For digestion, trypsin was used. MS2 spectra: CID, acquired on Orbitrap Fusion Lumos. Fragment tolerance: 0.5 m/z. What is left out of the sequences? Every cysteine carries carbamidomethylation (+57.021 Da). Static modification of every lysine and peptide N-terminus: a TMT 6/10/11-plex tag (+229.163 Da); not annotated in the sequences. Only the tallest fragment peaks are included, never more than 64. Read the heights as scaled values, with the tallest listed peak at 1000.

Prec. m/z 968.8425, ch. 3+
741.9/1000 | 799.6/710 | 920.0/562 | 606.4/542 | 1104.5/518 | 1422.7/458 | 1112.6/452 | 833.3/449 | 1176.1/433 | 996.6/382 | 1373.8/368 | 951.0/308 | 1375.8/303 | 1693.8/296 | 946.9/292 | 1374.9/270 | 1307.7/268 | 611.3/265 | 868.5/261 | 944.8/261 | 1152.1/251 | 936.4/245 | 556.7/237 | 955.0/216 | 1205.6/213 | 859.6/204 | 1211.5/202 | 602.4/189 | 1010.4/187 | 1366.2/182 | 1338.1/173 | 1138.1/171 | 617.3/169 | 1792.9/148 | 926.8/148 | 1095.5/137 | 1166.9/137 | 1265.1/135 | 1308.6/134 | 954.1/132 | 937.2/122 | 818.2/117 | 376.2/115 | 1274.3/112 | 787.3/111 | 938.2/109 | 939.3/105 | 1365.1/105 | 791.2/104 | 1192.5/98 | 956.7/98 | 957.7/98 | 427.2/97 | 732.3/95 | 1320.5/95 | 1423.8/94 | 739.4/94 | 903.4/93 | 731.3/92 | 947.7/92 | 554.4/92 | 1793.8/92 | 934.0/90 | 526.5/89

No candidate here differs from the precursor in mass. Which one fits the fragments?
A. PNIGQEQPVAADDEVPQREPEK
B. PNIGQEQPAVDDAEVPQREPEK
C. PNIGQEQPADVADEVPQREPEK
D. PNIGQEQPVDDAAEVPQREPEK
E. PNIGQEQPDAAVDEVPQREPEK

The answer is D. Count the b and y ions that match: 19 for A, 18 for B, 18 for C, 23 for D and 18 for E.

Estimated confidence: high, 99%
Fragment matches: y1 (376.2), y3 (602.4), y4 (731.3), y7 (1112.6), y7++ (556.7), y8++ (606.4), y11++ (741.9), y12++ (799.6), y15++ (955.0), y19++ (1176.1), b3 (554.4), b4 (611.3), b5 (739.4), b6 (868.5), b7 (996.6), b9 (1192.5), b10 (1307.7), b11 (1422.7), b14 (1693.8), b15 (1792.9), b19++ (1152.1), b21++ (1265.1), y7-NH3 (1095.5), b16-H2O++ (936.4), b10 13C (1308.6), b11 13C (1423.8), b15 13C (1793.8)